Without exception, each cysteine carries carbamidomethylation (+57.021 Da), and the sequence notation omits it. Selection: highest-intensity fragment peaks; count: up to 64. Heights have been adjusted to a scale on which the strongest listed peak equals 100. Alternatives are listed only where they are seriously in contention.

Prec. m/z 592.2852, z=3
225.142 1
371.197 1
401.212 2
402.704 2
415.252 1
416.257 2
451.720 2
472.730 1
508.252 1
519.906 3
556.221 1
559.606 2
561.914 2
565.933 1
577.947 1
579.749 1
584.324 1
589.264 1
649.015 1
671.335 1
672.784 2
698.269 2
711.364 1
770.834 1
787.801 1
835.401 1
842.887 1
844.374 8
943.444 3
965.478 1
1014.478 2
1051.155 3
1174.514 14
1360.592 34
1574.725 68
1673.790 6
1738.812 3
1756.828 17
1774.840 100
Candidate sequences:
1. TVK[hydroxyisobutyryl]WCAVSEHENTK (90%)
Modifications: hydroxyisobutyrylation on K3
Precursor error: -1.0 ppm
Fragment matches: 415.25: b3; 844.37: y7; 943.44: y8; 1014.48: y9; 1174.51: y10; 1360.59: y11; 1574.73: y12; 1673.79: y13; 1774.84: p

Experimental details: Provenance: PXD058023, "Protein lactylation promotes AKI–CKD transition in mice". The sample was prepared from Mus musculus. Experimental condition: material: kidney. Peptides were produced with trypsin as the protease. What were the spectra measured on? timsTOF Pro. Charge deconvolution was applied to those fragments whose charge was readable.